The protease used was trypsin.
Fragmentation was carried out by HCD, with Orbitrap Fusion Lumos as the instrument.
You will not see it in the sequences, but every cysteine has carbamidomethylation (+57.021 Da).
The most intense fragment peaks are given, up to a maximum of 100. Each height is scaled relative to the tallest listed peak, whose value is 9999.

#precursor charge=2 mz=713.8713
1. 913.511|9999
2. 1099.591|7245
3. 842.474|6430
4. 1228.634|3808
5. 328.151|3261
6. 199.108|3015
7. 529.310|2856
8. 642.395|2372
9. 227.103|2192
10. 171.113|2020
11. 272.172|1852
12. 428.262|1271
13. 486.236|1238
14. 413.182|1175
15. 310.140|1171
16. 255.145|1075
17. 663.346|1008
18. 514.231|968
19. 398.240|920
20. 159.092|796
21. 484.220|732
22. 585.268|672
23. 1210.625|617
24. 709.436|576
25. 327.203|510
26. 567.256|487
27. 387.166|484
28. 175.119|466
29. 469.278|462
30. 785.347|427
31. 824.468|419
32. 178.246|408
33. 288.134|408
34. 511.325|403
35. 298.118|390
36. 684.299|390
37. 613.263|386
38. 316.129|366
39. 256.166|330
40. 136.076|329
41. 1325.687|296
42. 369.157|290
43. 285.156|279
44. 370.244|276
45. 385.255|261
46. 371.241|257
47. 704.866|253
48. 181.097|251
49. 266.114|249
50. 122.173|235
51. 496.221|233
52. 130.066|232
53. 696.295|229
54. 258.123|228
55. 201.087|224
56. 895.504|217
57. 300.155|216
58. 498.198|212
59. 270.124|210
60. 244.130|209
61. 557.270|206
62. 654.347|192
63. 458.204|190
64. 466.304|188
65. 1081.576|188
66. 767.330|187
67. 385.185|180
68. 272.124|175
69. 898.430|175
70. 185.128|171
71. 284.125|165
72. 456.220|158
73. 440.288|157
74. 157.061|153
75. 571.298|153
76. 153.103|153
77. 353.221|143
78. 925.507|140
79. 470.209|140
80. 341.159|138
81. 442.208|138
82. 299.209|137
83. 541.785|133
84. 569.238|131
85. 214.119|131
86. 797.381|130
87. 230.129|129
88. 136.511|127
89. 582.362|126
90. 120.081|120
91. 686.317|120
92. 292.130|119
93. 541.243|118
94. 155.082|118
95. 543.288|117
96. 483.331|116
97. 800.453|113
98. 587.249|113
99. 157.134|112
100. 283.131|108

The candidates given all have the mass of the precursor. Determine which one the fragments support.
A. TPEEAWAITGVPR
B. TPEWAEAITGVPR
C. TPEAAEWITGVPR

The answer is B. Count the b and y ions that match: 14 for A, 18 for B and 14 for C.

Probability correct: 0.99
Annotated peaks: 175.119 [y1 +R], 272.172 [y2 +P], 371.241 [y3 +V], 428.262 [y4 +G], 529.310 [y5 +T], 642.395 [y6 +I], 842.474 [y8 +EA], 913.511 [y9 +A], 1099.591 [y10 +W], 1228.634 [y11 +E], 1325.687 [y12 +P], 663.346 [y12²⁺], 199.108 [b2 +TP], 328.151 [b3 +E], 514.231 [b4 +W], 585.268 [b5 +A], 785.347 [b7 +EA], 898.430 [b8 +I], 255.145 [y2-NH3], 824.468 [y8-H2O], 895.504 [y9-H2O], 1081.576 [y10-H2O], 541.785 [y10-NH3²⁺], 1210.625 [y11-H2O], 654.347 [y12-H2O²⁺], 181.097 [b2-H2O], 310.140 [b3-H2O], 496.221 [b4-H2O], 567.256 [b5-H2O], 696.295 [b6-H2O], 767.330 [b7-H2O], 171.113 [a2], 300.155 [a3], 486.236 [a4], 557.270 [a5], 704.866 [precursor-H2O²⁺], 157.134 [int. AI-CO], 185.128 [int. AI], 201.087 [int. AE], 227.103 [int. PE], 230.129 [int. WA-CO], 258.123 [int. WA], 272.124 [int. AEA], 288.134 [int. EW-CO], 298.118 [int. EW-H2O], 316.129 [int. EW], 369.157 [int. EWA-H2O], 387.166 [int. EWA], 413.182 [int. PEW], 458.204 [int. WAEA], 484.220 [int. PEWA], 613.263 [int. PEWAE], 684.299 [int. PEWAEA], 159.092 [W immonium]